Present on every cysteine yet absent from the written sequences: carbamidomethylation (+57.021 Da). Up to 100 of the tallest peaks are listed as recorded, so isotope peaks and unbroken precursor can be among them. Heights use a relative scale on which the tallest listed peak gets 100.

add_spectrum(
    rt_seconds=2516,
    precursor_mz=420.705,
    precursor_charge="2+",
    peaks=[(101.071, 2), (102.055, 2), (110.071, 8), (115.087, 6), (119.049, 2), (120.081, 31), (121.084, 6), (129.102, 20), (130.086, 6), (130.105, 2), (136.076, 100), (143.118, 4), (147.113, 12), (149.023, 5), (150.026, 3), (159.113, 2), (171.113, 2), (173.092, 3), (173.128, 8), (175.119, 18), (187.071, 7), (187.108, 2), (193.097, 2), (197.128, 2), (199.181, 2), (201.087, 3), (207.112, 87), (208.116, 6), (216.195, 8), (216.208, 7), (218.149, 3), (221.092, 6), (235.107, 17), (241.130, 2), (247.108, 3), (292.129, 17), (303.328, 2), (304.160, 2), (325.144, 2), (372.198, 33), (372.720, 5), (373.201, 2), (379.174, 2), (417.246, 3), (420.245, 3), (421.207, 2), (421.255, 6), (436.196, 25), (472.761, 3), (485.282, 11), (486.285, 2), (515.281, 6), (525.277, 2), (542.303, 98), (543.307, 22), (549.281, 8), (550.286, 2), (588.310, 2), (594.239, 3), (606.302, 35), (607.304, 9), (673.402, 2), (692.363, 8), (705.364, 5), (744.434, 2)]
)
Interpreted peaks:
m/z 136.08: imm(Y)
m/z 542.30: y6-CH4SO
m/z 207.11: a2
m/z 606.30: y6
m/z 372.20: y4-CH4SO
m/z 436.20: y4
m/z 543.31: y6-CH4SO isotope
m/z 175.12: y1
m/z 292.13: b3
m/z 235.11: b2
m/z 485.28: y5-CH4SO
m/z 607.30: y6 isotope
m/z 549.28: y5
m/z 208.12: a2 isotope
m/z 221.09: internal YG
m/z 705.36: y7-CH4SO
m/z 143.12: internal GL-CO
m/z 373.20: y4-CH4SO isotope
m/z 486.29: y5-CH4SO isotope
m/z 171.11: internal GL
m/z 379.17: y3
m/z 550.29: y5 isotope
m/z 193.10: internal YG-CO
Potential peptides:
1) AYGLGGM[Oxidation]R (confidence 99%)
Molecular formula: C35H57N11O11S
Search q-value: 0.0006
Precursor neutral mass: 839.395 Da
Residues whose order the peaks leave open: A1-Y2, G6-M7

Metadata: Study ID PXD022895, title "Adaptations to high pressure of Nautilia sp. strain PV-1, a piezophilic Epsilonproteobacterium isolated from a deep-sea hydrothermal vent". Derived from Nautilia sp. PV-1. Sample details: strain: PV-1; material: cells; genome: NZ_CP026530. Proteolytic enzyme: trypsin. The data come from Q Exactive HF.